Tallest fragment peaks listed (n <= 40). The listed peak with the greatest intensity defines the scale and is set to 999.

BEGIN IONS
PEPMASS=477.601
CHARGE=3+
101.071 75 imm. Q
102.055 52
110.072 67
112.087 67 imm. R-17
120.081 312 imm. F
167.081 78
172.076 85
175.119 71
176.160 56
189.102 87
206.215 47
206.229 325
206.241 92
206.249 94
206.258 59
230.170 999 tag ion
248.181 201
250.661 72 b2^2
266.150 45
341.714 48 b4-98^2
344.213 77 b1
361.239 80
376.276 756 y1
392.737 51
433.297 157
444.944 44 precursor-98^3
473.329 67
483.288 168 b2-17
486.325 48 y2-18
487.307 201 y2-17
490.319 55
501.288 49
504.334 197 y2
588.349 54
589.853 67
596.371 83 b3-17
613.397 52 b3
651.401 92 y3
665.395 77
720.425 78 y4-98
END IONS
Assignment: (+229.16)-NRLS(+79.97)FQK(+229.16) (confidence 0.99)
Elemental formula: C55[13C]8H106N15[15N]2O18P | Protein: RNA 5'-monophosphate methyltransferase (BCDIN3D, Q7Z5W3) | Position in protein: 285-291 | Precursor neutral mass: 1429.781 Da | Residues whose order the peaks leave open: none

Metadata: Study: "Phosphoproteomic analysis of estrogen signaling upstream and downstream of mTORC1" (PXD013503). Sample organism: Homo sapiens. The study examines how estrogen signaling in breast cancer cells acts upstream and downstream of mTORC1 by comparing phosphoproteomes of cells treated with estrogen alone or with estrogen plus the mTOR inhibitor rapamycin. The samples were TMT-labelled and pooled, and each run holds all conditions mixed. Conditions of this sample: strain: MCF-7; material: cells; mixed conditions: estrogen; estrogen plus rapamycin. Acquired on Q Exactive.